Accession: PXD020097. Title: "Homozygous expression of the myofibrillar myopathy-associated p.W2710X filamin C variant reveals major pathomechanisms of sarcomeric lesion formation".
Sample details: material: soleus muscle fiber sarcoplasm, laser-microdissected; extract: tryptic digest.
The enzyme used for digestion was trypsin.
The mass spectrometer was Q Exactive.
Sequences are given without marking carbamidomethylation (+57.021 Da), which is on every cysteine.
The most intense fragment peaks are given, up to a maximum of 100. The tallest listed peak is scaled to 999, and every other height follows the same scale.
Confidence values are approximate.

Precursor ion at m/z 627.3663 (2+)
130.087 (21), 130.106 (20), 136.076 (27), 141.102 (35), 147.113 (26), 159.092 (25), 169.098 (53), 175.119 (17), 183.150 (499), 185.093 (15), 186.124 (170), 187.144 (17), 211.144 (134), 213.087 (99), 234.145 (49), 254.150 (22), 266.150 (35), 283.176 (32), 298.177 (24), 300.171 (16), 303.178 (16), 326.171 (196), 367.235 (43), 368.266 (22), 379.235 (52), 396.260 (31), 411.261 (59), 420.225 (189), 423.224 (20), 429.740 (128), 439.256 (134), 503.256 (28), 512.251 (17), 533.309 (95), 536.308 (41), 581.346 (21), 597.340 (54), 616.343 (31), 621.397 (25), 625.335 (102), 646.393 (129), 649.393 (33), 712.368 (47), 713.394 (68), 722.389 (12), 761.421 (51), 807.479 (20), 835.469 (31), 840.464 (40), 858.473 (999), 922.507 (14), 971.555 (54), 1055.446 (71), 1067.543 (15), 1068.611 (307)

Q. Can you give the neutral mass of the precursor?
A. Computed: 1252.718 Da. Method: (m/z − 1.00728) × 2.

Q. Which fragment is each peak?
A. y1 +K (147.113) | y2 +S (234.145) | y3 +W (420.225) | y4 +I (533.309) | y5 +I (646.393) | y6 +D (761.421) | y7 +P (858.473) | y7^2 (429.740) | y8 +I (971.555) | y9 +P (1068.611) | b2 +GK (186.124) | b3 +P (283.176) | b4 +I (396.260) | y1-NH3 (130.087) | y7-H2O (840.464) | b2-NH3 (169.098) | b3-NH3 (266.150) | b4-NH3 (379.235) | a4 (368.266) | int PI-CO (183.150) | int PD-CO (185.093) | int PI (211.144) | int PD (213.087) | int IW (300.171) | int IPD (326.171) | int PIPD (423.224) | int IPDI (439.256) | int PIPDI (536.308) | int PDIIW (625.335) | int PIPDII (649.393) | int PDIIWS (712.368) | imm W (159.092)

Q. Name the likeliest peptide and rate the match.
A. GKPIPDIIWSK
Assignment confidence: 99%
Could also be: nothing close